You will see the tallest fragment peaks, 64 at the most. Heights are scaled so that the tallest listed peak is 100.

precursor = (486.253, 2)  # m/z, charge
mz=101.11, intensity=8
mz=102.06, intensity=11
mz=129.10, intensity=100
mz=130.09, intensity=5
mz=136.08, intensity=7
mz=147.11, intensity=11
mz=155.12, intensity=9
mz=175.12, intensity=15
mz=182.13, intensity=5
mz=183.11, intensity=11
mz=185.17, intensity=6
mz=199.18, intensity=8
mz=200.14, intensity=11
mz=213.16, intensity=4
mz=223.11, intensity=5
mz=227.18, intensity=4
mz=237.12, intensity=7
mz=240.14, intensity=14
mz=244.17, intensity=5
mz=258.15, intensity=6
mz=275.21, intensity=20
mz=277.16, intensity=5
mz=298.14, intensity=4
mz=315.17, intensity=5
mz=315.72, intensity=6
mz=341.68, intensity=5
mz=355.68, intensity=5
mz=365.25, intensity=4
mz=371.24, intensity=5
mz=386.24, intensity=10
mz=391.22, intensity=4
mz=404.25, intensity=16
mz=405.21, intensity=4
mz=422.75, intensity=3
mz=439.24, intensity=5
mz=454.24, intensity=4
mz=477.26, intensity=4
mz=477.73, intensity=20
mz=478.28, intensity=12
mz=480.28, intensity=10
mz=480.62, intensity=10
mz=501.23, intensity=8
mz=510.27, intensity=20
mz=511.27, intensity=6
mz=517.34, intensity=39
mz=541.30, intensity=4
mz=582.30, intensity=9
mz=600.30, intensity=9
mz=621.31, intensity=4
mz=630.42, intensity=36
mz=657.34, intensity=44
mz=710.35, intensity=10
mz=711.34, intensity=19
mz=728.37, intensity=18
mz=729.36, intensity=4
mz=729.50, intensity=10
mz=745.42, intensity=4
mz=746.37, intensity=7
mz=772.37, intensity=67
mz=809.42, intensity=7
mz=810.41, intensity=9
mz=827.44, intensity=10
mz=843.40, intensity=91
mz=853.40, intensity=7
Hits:
#1 KADFATYR, 0.99
PTMs: none; Calculated mass: 970.4872 Da; Share of listed intensity explained: 35%; Bond coverage: 6 of 7; Protein: HlyD family secretion protein (SAMN02745219_02155, A0A1M6HZN2); Residues: 330-337; Measured neutral mass: 970.491 Da
Peak labels:
a(1): 101.11
immonium Y: 136.08
y(1): 175.12
b(2)-H2O: 182.13
b(2)-NH3: 183.11
b(2): 200.14
b(4)-NH3^2: 223.11
b(3)-NH3: 298.14
b(3): 315.17
y(3): 439.24
y(4): 510.27
y(5): 657.34
y(6): 772.37
y(7): 843.40

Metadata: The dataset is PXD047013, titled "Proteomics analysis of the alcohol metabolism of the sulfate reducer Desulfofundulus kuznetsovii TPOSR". The biological material was derived from Desulfofundulus sp. TPOSR. Protease used: trypsin. Instrument: Orbitrap Exploris 480; fragmentation: HCD.